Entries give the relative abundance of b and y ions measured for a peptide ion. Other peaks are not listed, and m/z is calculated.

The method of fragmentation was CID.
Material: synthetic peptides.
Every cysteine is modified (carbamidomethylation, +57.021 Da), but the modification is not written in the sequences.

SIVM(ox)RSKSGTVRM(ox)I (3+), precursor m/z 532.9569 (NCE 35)
BEGIN PEAKS
201.123  21.0 = b2
279.137  1.0 = y2
300.192  5.0 = b3
390.208  2.0 = y7++
409.731  18.0 = b7++
435.238  11.0 = y3
447.227  1.0 = b4
453.247  23.0 = b8++
454.255  6.0 = y8++
481.758  5.0 = b9++
497.771  5.0 = y9++
575.822  5.0 = y10++
581.816  1.0 = b11++
603.328  4.0 = b5
635.354  29.0 = y5
649.339  29.0 = y11++
659.867  8.0 = b12++
690.360  30.0 = b6
692.376  27.0 = y6
698.874  100.0 = y12++
733.384  2.0 = b13++
755.416  2.0 = y13++
779.408  48.0 = y7
818.455  9.0 = b7
END PEAKS

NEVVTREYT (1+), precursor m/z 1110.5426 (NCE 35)
BEGIN PEAKS
343.161  9.0 = b3
442.230  4.0 = b4
543.277  3.0 = b5
568.273  7.0 = y4
669.320  6.0 = y5
699.378  33.0 = b6
768.389  8.0 = y6
828.421  36.0 = b7
867.457  100.0 = y7
991.484  48.0 = b8
996.500  5.0 = y8
END PEAKS

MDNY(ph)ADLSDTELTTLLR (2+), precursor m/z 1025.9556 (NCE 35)
BEGIN PEAKS
288.203  3.0 = y2
361.118  3.0 = b3
401.287  9.0 = y3
473.782  2.0 = y8++
502.335  20.0 = y4
574.812  2.0 = y10++
603.382  40.0 = y5
604.147  16.0 = b4
631.354  2.0 = y11++
675.184  9.0 = b5
716.466  40.0 = y6
790.211  25.0 = b6
845.509  16.0 = y7
903.295  31.0 = b7
946.557  33.0 = y8
960.435  9.0 = y16++
990.327  21.0 = b8
1061.584  46.0 = y9
1105.354  13.0 = b9
1148.616  100.0 = y10
1206.402  8.0 = b10
1261.700  33.0 = y11
1335.445  7.0 = b11
1376.727  38.0 = y12
1447.764  26.0 = y13
1448.529  23.0 = b12
1549.576  3.0 = b13
1650.624  2.0 = b14
1690.794  1.0 = y14
1763.708  2.0 = b15
1876.792  6.0 = b16
END PEAKS

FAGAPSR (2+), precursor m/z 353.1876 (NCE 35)
BEGIN PEAKS
175.119  6.0 = y1
219.113  51.0 = b2
262.151  1.0 = y2
276.134  6.0 = b3
347.171  46.0 = b4
359.204  27.0 = y3
430.241  3.0 = y4
444.224  3.0 = b5
487.262  100.0 = y5
558.299  7.0 = y6
END PEAKS

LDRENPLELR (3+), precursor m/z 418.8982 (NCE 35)
BEGIN PEAKS
175.119  15.7 = y1
229.118  2.9 = b2
288.203  98.6 = y2
314.656  100.0 = b5++
363.182  70.0 = b6++
371.216  1.4 = y6++
484.246  17.1 = b8++
514.262  17.1 = b4
530.330  17.1 = y4
571.302  14.3 = y9++
627.382  18.6 = y5
628.305  51.4 = b5
725.358  4.3 = b6
741.425  1.4 = y6
END PEAKS

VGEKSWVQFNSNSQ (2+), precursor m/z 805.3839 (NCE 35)
BEGIN PEAKS
234.108  2.0 = y2
286.140  2.0 = b3
348.151  3.0 = y3
414.235  6.0 = b4
435.183  6.0 = y4
501.267  10.0 = b5
531.274  5.0 = b9++
549.226  17.0 = y5
588.296  5.0 = b10++
631.812  5.0 = b11++
662.818  7.0 = y11++
687.346  25.0 = b6
688.833  14.0 = b12++
696.295  47.0 = y6
727.339  8.0 = y12++
732.349  34.0 = b13++
755.850  24.0 = y13++
786.414  100.0 = b7
824.353  49.0 = y7
914.473  61.0 = b8
923.422  21.0 = y8
1061.542  46.0 = b9
1109.501  6.0 = y9
1175.584  21.0 = b10
1196.533  9.0 = y10
1262.616  11.0 = b11
1324.628  2.0 = y11
1376.659  11.0 = b12
1463.691  10.0 = b13
END PEAKS

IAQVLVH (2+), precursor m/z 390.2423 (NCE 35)
BEGIN PEAKS
156.077  7.0 = y1
185.128  44.0 = b2
255.145  11.0 = y2
298.182  42.0 = y5++
313.187  27.0 = b3
333.700  7.0 = y6++
368.229  20.0 = y3
412.255  8.0 = b4
467.298  50.0 = y4
525.340  7.0 = b5
595.356  100.0 = y5
624.408  4.0 = b6
666.393  25.0 = y6
END PEAKS

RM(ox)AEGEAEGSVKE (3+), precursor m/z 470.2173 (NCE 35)
BEGIN PEAKS
148.060  7.0 = y1
276.155  3.0 = y2
324.664  2.0 = y6++
345.647  3.0 = b6++
360.182  4.0 = y7++
375.181  2.0 = b3
381.166  7.0 = b7++
445.687  12.0 = b8++
453.214  2.0 = y9++
462.256  4.0 = y4
504.223  2.0 = b4
517.714  3.0 = b10++
519.277  11.0 = y5
553.254  1.0 = y11++
567.248  6.0 = b11++
631.296  100.0 = b12++
648.320  4.0 = y6
690.288  4.0 = b6
761.325  2.0 = b7
1133.489  6.0 = b11
END PEAKS

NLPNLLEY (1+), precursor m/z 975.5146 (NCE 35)
BEGIN PEAKS
325.187  6.0 = b3
439.230  1.0 = b4
537.292  1.0 = y4
552.314  12.0 = b5
665.398  36.0 = b6
748.388  100.0 = y6
794.441  54.0 = b7
861.472  3.0 = y7
END PEAKS

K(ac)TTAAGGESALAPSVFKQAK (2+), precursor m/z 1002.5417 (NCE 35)
BEGIN PEAKS
346.208  2.0 = y3
373.208  2.0 = b3
444.245  2.0 = b4
474.303  5.0 = y4
515.282  4.0 = b5
544.827  1.0 = y10++
550.783  1.0 = b12++
572.304  4.0 = b6
580.345  1.0 = y11++
599.309  2.0 = b13++
621.372  10.0 = y5
629.325  1.0 = b7
692.359  2.0 = b15++
716.893  1.0 = y14++
720.440  3.0 = y6
745.404  3.0 = y15++
758.368  13.0 = b8
780.923  8.0 = y16++
807.472  3.0 = y7
816.441  3.0 = y17++
829.941  4.0 = b17++
845.400  4.0 = b9
866.965  13.0 = y18++
893.970  5.0 = b18++
904.525  100.0 = y8
916.437  5.0 = b10
917.489  9.0 = y19++
929.489  8.0 = b19++
975.562  57.0 = y9
1029.521  5.0 = b11
1088.646  25.0 = y10
1100.558  15.0 = b12
1159.683  14.0 = y11
1246.715  25.0 = y12
1375.758  7.0 = y13
1383.711  3.0 = b15
1432.779  14.0 = y14
1489.801  29.0 = y15
1530.780  3.0 = b16
1560.838  14.0 = y16
1631.875  5.0 = y17
1658.875  2.0 = b17
1732.923  4.0 = y18
1786.933  2.0 = b18
1857.970  1.0 = b19
END PEAKS

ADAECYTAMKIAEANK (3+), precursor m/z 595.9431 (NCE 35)
BEGIN PEAKS
187.071  5.0 = b2
258.108  5.0 = b3
323.182  1.0 = y6++
332.193  2.0 = y3
387.151  6.0 = b4
452.750  6.0 = y8++
461.235  3.0 = y4
488.268  8.0 = y9++
532.273  9.0 = y5
538.792  8.0 = y10++
547.182  4.0 = b5
571.236  7.0 = b10++
620.324  22.0 = y11++
645.357  5.0 = y6
663.297  1.0 = b12++
700.339  95.0 = y12++
710.245  1.0 = b6
727.818  1.0 = b13++
763.337  3.0 = b14++
764.860  42.0 = y13++
800.379  100.0 = y14++
811.293  3.0 = b7
820.358  3.0 = b15++
857.892  15.0 = y15++
1013.370  2.0 = b9
END PEAKS

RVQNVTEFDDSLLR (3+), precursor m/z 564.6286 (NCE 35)
BEGIN PEAKS
175.119  14.3 = y1
256.177  3.6 = b2
288.203  45.2 = y2
299.177  32.2 = b5++
349.701  79.8 = b6++
359.690  2.4 = y6++
384.235  13.1 = b3
401.287  27.4 = y3
414.222  31.0 = b7++
433.224  69.0 = y7++
487.756  56.0 = b8++
488.319  76.2 = y4
498.278  66.7 = b4
545.270  66.7 = b9++
548.269  45.2 = y9++
597.347  89.3 = b5
597.804  22.6 = y10++
602.783  10.7 = b10++
603.346  89.3 = y5
646.299  26.2 = b11++
654.825  3.6 = y11++
698.394  33.3 = b6
702.841  46.4 = b12++
718.373  100.0 = y6
718.854  31.0 = y12++
759.383  83.3 = b13++
827.437  89.3 = b7
865.441  91.7 = y7
974.505  2.4 = b8
994.484  36.9 = y8
1095.532  28.6 = y9
END PEAKS

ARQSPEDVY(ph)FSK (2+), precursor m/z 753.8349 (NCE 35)
BEGIN PEAKS
228.146  4.0 = b2
234.145  7.0 = y2
335.169  2.0 = b6++
356.204  12.0 = b3
381.213  19.0 = y3
419.673  4.0 = y6++
442.217  5.0 = b8++
443.236  36.0 = b4
484.194  1.0 = y7++
532.720  4.0 = y8++
540.289  7.0 = b5
563.732  11.0 = b9++
576.236  9.0 = y9++
624.243  67.0 = y4
637.266  6.0 = b10++
640.266  4.0 = y10++
669.331  32.0 = b6
680.782  8.0 = b11++
718.316  15.0 = y11++
723.311  88.0 = y5
784.358  100.0 = b7
838.338  23.0 = y6
883.427  63.0 = b8
967.381  6.0 = y7
1064.434  48.0 = y8
1126.456  43.0 = b9
1151.466  42.0 = y9
1273.525  36.0 = b10
1279.524  1.0 = y10
1360.557  16.0 = b11
END PEAKS

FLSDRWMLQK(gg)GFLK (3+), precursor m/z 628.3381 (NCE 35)
BEGIN PEAKS
260.197  1.0 = y2
261.160  7.0 = b2
407.265  1.0 = y3
417.745  2.0 = y6++
463.219  1.0 = b4
464.287  8.0 = y4
468.723  3.0 = b7++
474.287  5.0 = y7++
525.266  3.0 = b8++
539.807  2.0 = y8++
589.295  3.0 = b9++
619.320  6.0 = b5
706.425  8.0 = y5
710.364  10.0 = b10++
738.874  3.0 = b11++
768.411  7.0 = y11++
805.399  2.0 = b6
811.927  89.0 = y12++
812.409  100.0 = b12++
834.483  7.0 = y6
868.469  19.0 = y13++
936.440  6.0 = b7
947.567  4.0 = y7
1049.524  3.0 = b8
1177.582  2.0 = b9
END PEAKS